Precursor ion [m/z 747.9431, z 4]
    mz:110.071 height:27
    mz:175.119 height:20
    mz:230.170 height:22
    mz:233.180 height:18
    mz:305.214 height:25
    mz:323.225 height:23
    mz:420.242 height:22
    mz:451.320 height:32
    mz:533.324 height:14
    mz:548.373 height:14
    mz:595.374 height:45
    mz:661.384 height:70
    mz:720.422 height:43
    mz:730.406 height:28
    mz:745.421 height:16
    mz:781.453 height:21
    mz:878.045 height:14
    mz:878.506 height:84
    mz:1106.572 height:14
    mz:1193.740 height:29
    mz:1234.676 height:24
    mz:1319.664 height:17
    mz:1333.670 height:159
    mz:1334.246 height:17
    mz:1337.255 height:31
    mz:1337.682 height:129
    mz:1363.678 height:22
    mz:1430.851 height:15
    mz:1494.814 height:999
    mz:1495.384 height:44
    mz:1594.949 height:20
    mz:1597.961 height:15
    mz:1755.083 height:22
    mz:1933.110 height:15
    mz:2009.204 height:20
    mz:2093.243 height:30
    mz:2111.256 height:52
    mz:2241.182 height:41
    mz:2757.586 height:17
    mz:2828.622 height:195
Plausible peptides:
1. [+304.2071]-IK[+304.2071]EVDEK[+304.2071]PASTPWGSK[+304.2071] [90%]
Mods: a TMTpro tag on the N-terminus, a TMTpro tag on K2, a TMTpro tag on K7 and a TMTpro tag on K16
Chemical formula: C111[13C]28H226N24[15N]8O38
Calculated monoisotopic mass: 2987.7438 Da
Precursor error: -0.2 ppm
Intensity explained: 15%
Cleavages seen: 6 of 15
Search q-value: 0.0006
Observed mass: 2987.743 Da
Peptide ends: one end was not made by the enzyme
What each peak is:
305.214  whole tag
451.320  y1
595.374  y3
781.453  y4
878.045  b7^2
878.506  y5
1193.740  b5
1234.676  y9
1755.083  b7
2093.243  b11-H2O
2111.256  b11

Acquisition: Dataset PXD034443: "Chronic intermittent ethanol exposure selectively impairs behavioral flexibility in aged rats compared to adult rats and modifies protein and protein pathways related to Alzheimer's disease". Source organism: Rattus norvegicus. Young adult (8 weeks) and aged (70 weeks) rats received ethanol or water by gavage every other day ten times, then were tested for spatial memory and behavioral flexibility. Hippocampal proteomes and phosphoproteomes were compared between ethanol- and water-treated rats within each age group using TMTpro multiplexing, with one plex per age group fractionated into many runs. The sample: material: hippocampus; time: aged (70 weeks old at start); tmt mix: ethanol gavage and water gavage rats; fraction: 12. Protease: trypsin. Measured on Q Exactive HF.